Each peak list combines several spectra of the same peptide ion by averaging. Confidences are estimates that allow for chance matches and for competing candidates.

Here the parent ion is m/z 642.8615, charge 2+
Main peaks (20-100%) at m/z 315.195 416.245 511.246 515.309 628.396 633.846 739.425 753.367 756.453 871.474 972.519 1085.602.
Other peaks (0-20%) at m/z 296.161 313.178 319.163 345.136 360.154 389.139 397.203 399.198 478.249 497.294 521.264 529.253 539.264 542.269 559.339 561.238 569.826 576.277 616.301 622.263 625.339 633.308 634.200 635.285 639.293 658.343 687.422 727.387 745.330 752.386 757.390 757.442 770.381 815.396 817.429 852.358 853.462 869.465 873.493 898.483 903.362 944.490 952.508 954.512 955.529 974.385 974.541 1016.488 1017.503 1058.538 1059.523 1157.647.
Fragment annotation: 315.195 is y3, 416.245 is y4, 515.309 is y5, 628.396 is y6, 756.453 is y7, 871.474 is y8, 972.519 is y9, 1085.602 is y10, 313.178 is b3, 529.253 is b5, 770.381 is b7, 869.465 is b8, 497.294 is y5-H2O, 739.425 is y7-NH3, 853.462 is y8-H2O, 954.512 is y9-H2O, 478.249 is y9-NH3^2, 569.826 is y11-H2O^2, 296.161 is b3-NH3, 397.203 is b4-NH3, 511.246 is b5-H2O, 639.293 is b6-H2O, 752.386 is b7-H2O, 753.367 is b7-NH3, 952.508 is b9-H2O, 633.846 is p-H2O^2, 345.136 is internal-TDQ, 955.529 is y9-H2O isotope
ID: QALTDQIVTPAK
P(correct): 0.99
Elemental formula: C56H97N15O19
Calculated mass: 1283.7085 Da
Backbone bonds with an ion: 8 of 11
Residues whose order the peaks leave open: Q1-A2, P10-K12

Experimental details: Taxon: Zea mays. Fragmentation technique: CID.